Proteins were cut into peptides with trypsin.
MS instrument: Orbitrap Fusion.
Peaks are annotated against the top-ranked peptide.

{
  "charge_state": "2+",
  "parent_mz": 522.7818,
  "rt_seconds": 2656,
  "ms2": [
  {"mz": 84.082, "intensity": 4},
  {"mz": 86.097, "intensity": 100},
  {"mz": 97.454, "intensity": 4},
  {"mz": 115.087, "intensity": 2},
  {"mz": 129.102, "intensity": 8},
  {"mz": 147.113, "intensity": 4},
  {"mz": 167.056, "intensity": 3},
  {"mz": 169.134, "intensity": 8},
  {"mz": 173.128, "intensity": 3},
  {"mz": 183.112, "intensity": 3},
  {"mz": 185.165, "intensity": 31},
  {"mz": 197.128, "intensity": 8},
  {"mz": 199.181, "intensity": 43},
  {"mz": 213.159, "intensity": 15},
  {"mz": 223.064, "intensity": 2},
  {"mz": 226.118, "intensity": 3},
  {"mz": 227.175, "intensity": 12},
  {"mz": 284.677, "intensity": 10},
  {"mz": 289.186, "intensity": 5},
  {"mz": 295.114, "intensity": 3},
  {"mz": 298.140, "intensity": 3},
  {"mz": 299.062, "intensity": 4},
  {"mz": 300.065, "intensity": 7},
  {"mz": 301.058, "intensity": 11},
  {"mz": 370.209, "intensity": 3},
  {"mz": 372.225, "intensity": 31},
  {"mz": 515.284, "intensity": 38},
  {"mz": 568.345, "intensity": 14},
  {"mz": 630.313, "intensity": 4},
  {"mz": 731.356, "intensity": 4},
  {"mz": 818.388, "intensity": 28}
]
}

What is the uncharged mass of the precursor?
Multiplying (m/z − 1.00728) by 2 gives a neutral mass of 1043.549 Da.

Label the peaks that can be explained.
m/z 147.11: y1
m/z 289.19: y3
m/z 515.28: y5
m/z 630.31: y6
m/z 731.36: y7
m/z 818.39: y8
m/z 227.18: b2
m/z 129.10: y1-H2O
m/z 199.18: a2
m/z 298.14: int. PEA
m/z 84.08: immonium K-NH3
m/z 86.10: immonium L/I

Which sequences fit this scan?
LLSTDPEAAK (prob. 99%)

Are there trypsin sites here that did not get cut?
It has none.

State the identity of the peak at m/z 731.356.
The ion y7 gives the peak at m/z 731.356; it corresponds to the last 7 residues (TDPEAAK), charge 1+.

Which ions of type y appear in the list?
y1, y3, y5, y6, y7 and y8.

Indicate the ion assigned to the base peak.
m/z: 86.097 | Ion: immonium L/I | Description: the immonium ion of leucine or isoleucine